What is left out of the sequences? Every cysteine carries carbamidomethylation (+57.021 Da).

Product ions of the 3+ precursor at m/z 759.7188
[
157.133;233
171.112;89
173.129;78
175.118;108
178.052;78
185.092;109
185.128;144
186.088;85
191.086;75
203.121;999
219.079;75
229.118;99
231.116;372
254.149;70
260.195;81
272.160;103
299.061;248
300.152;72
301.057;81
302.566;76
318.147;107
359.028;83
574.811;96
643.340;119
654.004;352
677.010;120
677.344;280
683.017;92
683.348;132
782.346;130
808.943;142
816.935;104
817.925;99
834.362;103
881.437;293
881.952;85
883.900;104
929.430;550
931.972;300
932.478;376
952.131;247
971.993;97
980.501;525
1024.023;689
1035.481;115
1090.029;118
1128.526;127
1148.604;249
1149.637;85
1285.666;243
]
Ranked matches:
1. VMSPTESFIHGLDEKTSASLK | 90%
Modifications: none; Chemical formula: C99H161N25O34S; Backbone bonds with an ion: 7 of 20; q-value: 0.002
Peak labels:
- 171.112: internal GL
- 185.092: internal SP
- 191.086: internal MS-CO
- 203.121: a2
- 219.079: internal MS
- 229.118: internal LD
- 231.116: b2
- 254.149: internal ASL-H2O
- 260.195: y2
- 272.160: internal ASL
- 318.147: b3
- 574.811: y11 2+
- 643.340: y12 2+
- 654.004: y18 3+
- 683.017: y19 3+
- 683.348: y19 3+ 13C
- 816.935: y15 2+
- 931.972: y17 2+
- 932.478: y17 2+ 13C
- 971.993: y18-NH3 2+
- 980.501: y18 2+
- 1024.023: y19 2+
- 1148.604: y11
- 1285.666: y12

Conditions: The proteins were cleaved with trypsin. Source instrument: Q Exactive HF.